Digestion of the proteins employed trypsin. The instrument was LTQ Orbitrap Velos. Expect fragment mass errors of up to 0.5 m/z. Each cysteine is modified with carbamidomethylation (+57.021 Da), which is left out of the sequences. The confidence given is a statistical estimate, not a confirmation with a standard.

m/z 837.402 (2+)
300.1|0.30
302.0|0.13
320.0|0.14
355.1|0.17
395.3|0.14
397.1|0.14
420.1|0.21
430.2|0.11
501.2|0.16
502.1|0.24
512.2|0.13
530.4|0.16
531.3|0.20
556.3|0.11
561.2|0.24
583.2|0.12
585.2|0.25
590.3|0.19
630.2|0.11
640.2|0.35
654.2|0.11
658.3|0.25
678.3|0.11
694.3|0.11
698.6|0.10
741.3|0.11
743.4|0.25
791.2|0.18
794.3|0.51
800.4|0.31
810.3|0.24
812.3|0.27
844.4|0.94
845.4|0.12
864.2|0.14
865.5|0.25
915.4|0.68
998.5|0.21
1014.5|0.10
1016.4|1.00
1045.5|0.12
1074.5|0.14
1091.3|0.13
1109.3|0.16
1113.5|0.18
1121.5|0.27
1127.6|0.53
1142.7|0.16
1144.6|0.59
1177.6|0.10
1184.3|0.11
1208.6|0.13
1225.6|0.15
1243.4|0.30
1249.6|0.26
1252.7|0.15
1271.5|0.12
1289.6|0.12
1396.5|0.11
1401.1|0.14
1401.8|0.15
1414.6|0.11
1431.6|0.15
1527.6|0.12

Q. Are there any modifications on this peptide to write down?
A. No modifications to list.

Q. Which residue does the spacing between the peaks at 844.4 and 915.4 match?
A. The match is alanine (A): gap 71.0, residue mass 71.0.

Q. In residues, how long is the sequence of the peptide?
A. A total of 15 residues.

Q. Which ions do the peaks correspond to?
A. 561.2 y5, 844.4 y7, 915.4 y8, 1016.4 y9, 1144.6 y10, 794.3 y14++, 300.1 b3, 658.3 b6, 1113.5 b10, 1414.6 b13, 1527.6 b14, 998.5 y9-H2O, 1127.6 y10-NH3, 1225.6 y11-H2O, 512.2 b5-H2O, 640.2 b6-H2O, 741.3 b7-H2O, 812.3 b8-H2O, 1396.5 b13-H2O, 502.1 a5, 630.2 a6, 1271.5 a12, 845.4 y7 13C

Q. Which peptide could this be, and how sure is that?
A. SPDMVQTAPWADDIK
Estimated probability: 0.99

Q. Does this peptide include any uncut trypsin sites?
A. The peptide contains none.

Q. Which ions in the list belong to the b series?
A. b3, b6, b10, b13 and b14.

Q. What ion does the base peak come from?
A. The signal at m/z 1016.4 is annotated y9: the last 9 residues (TAPWADDIK), charge 1+.